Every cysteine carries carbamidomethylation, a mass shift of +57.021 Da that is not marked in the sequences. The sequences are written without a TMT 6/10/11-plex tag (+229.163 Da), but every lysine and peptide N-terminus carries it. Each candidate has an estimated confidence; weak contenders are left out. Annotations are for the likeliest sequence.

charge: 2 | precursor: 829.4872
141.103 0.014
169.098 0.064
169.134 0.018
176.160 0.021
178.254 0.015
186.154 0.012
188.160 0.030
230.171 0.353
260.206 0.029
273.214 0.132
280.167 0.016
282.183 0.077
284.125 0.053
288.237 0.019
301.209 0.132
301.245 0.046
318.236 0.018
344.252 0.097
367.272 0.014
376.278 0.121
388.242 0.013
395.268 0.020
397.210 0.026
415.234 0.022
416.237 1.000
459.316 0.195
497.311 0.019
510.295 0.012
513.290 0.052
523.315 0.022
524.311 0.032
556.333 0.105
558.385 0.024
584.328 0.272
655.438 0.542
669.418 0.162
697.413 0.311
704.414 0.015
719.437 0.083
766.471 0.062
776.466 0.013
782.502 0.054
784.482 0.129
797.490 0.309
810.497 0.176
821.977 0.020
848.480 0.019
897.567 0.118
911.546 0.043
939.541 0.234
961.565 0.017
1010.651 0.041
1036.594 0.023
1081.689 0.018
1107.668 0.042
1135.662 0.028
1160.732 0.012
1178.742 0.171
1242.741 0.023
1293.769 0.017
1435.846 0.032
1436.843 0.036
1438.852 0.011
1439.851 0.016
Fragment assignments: 376.278: y_1+ +K, 523.315: y_2+ +M(ox), 719.437: y_4+ +PV, 848.480: y_5+ +E, 961.565: y_6+ +I, 1242.741: y_9+ +PAI, 301.209: b_1+ +A, 416.237: b_2+ +D, 513.290: b_3+ +P, 584.328: b_4+ +A, 697.413: b_5+ +I, 810.497: b_6+ +I, 939.541: b_7+ +E, 1036.594: b_8+ +P, 1135.662: b_9+ +V, 459.316: y_2-CH4SO+, 558.385: y_3-CH4SO+, 655.438: y_4-CH4SO+, 784.482: y_5-CH4SO+, 897.567: y_6-CH4SO+, 1010.651: y_7-CH4SO+, 1081.689: y_8-CH4SO+, 1178.742: y_9-CH4SO+, 1293.769: y_10-CH4SO+, 273.214: a_1+, 388.242: a_2+, 556.333: a_4+, 669.418: a_5+, 782.502: a_6+, 911.546: a_7+, 1107.668: a_9+, 797.490: prec-CH4SO++, 141.103: int. PA-CO, 169.098: int. PA, 282.183: int. PAI, 284.125: int. DPA, 395.268: int. PAII, 397.210: int. DPAI, 524.311: int. PAIIE, 230.171: cleaved tag
Candidate: ADPAIIEPVM(ox)K (prob. 99%)
Intensity explained: 90%; Protein match: Elongation factor G (fusA, B8G1W3); Location: 595-605; Species: Desulfitobacterium hafniense; Observed mass: 1656.960 Da

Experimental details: Biological source: Desulfitobacterium hafniense DCB-2. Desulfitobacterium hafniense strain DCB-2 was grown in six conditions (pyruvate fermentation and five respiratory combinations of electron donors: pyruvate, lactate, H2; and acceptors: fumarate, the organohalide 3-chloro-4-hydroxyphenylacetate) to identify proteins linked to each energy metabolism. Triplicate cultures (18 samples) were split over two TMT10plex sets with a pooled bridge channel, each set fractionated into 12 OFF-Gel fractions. Digested with trypsin. Tandem mass spectra were obtained on Orbitrap Fusion Lumos by means of HCD fragmentation.